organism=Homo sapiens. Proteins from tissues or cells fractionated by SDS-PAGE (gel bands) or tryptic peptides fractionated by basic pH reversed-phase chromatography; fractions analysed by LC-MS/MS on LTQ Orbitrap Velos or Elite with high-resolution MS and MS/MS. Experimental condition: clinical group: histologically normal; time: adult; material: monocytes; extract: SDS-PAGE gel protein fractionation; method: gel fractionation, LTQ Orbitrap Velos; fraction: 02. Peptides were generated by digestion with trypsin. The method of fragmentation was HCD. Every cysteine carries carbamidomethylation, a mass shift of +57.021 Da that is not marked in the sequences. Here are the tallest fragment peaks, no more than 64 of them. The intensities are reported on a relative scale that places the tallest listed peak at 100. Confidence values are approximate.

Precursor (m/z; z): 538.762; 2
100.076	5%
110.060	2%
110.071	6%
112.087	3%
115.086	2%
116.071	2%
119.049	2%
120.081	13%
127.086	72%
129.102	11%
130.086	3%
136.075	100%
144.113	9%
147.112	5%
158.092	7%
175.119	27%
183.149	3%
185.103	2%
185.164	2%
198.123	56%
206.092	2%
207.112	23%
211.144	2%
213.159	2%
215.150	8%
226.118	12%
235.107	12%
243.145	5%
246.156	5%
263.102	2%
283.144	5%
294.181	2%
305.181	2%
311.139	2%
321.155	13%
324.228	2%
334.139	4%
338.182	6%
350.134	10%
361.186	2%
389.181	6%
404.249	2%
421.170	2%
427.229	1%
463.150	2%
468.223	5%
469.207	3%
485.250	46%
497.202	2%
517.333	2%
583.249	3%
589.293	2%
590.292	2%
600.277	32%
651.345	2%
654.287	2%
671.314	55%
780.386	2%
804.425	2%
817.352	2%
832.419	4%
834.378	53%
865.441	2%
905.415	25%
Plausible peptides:
* [Carbamyl]-KAYADFYR: very strong, 99%
Mods: carbamylation on the N-terminus
Theoretical neutral mass: 1075.5087 Da
Bonds covered: 7 of 7
Protein: Cytochrome c oxidase subunit 6C (COX6C, P09669)
Species: Homo sapiens
Stretches of unproven order: none
Assigned peaks:
175.119 y1 +R
338.182 y2 +Y
485.250 y3 +F
600.277 y4 +D
671.314 y5 +A
834.378 y6 +Y
905.415 y7 +A
243.145 b2 +[Carbamyl]-KA
158.092 y1-NH3
321.155 y2-NH3
468.223 y3-NH3
583.249 y4-NH3
654.287 y5-NH3
817.352 y6-NH3
226.118 b2-NH3
389.181 b3-NH3
144.113 a1
215.150 a2
207.112 internal AY-CO
235.107 internal AY
263.102 internal DF
283.144 internal FY-CO
311.139 internal FY
334.139 internal ADF
350.134 internal YAD
421.170 internal AYAD
497.202 internal YADF
112.087 immonium R-NH3
120.081 immonium F
136.075 immonium Y